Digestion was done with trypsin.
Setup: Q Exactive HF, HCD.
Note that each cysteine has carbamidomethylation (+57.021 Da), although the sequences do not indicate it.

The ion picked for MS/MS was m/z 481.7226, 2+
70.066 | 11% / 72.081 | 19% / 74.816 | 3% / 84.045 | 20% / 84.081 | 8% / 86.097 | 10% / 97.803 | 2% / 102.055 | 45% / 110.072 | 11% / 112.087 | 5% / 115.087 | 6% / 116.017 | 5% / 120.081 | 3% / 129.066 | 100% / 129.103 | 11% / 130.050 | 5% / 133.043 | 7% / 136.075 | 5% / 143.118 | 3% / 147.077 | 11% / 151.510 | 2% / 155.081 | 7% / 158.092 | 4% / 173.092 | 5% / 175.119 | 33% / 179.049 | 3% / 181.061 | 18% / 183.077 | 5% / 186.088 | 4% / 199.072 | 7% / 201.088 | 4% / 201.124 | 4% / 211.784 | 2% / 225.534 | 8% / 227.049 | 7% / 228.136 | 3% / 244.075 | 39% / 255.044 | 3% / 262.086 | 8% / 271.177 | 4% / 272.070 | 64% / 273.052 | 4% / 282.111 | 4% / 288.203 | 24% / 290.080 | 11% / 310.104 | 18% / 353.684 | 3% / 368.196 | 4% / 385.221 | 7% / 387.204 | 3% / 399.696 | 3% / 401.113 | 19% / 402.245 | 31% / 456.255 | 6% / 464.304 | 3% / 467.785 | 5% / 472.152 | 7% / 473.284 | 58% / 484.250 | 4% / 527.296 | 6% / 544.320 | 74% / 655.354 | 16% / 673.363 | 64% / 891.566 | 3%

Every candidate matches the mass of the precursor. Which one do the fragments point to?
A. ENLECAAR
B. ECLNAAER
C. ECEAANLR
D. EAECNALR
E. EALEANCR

The answer is C, ECEAANLR.

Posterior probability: 0.99
Peak identities:
y1 175.119
y2 288.203
y3 402.245
y4 473.284
y5 544.320
y6 673.363
b2 290.080
y1-NH3 158.092
y2-NH3 271.177
y3-NH3 385.221
y4-NH3 456.255
y5-NH3 527.296
y6-H2O 655.354
b2-H2O 272.070
b3-H2O 401.113
b4-H2O 472.152
a1 102.055
a2 262.086
internal-EA-CO 173.092
internal-EA-H2O 183.077
internal-AN 186.088
internal-EA 201.088
internal-NL 228.136
E-H2O immonium 84.045
L/I immonium 86.097
R-NH3 immonium 112.087
C(cam) immonium 133.043